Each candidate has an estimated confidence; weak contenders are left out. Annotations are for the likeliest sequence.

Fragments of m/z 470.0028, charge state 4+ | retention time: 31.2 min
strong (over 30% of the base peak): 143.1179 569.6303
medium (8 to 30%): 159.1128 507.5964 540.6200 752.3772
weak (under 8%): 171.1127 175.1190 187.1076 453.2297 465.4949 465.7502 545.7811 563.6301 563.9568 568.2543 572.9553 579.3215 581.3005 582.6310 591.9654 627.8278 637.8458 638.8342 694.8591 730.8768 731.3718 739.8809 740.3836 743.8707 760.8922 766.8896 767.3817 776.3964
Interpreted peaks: 175.1190 y1 +R, 453.2297 y3 +FM, 568.2543 y4 +D, 760.8922 y12^2+, 507.5964 y12^3+, 540.6200 y13^3+ +V, 569.6303 y14^3+ +S, 171.1127 b2 +GI, 545.7811 y8-NH3^2+, 581.3005 y9-NH3^2+, 637.8458 y10-NH3^2+, 694.8591 y11-NH3^2+, 752.3772 y12-NH3^2+, 143.1179 a2, 465.4949 parent-H2O^4+, 159.1128 internal SV-CO, 187.1076 internal SV, 465.7502 parent-H2O^4+ M+1
Best hit: GISVDNIARLNRDFMR
Conf.: very likely, 90%
Modifications: none
Chemical formula: C79H133N27O24S
Calculated monoisotopic mass: 1875.9737 Da
Mass error: +4.4 ppm
Cleavages seen: 6 of 15
Taxon: Akkermansia muciniphila

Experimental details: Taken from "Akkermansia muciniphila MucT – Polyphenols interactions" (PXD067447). Organism of origin: Akkermansia muciniphila ATCC BAA-835. Recorded for this sample: strain: MucT (ATCC BAA-835); material: cells; medium: basal medium; treatment: vehicle control; time: 12 h. Cleaved with trypsin. Spectra were recorded on Orbitrap Exploris 480 using HCD fragmentation.